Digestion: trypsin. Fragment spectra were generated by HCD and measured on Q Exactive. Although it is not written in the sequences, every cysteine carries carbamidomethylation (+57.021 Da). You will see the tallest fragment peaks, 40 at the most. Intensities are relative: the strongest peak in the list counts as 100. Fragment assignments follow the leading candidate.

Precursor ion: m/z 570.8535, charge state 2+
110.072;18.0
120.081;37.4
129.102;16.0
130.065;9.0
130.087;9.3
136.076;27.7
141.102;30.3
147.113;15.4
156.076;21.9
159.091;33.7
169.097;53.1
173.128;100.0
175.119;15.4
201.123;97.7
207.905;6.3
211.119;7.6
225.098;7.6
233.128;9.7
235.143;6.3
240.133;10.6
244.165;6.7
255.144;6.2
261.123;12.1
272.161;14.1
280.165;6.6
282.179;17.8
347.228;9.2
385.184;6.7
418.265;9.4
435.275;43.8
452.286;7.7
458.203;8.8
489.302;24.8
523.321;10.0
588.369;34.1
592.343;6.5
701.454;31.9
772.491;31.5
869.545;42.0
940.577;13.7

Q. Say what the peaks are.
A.
- y1 +K, 147.113
- y3 +SI, 347.228
- y4 +A, 418.265
- y5 +A, 489.302
- y6 +V, 588.369
- y7 +I, 701.454
- y8 +A, 772.491
- y9 +P, 869.545
- y9++, 435.275
- y10 +A, 940.577
- b2 +SL, 201.123
- b3 +A, 272.161
- y1-H2O, 129.102
- y1-NH3, 130.087
- a2, 173.128
- a3, 244.165
- AP-CO internal, 141.102
- AP internal, 169.097
- APA internal, 240.133
- LAP internal, 282.179
- PAIVA internal, 452.286
- PAIVAA internal, 523.321

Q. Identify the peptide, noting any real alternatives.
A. SLAPAIVAASIK - 99%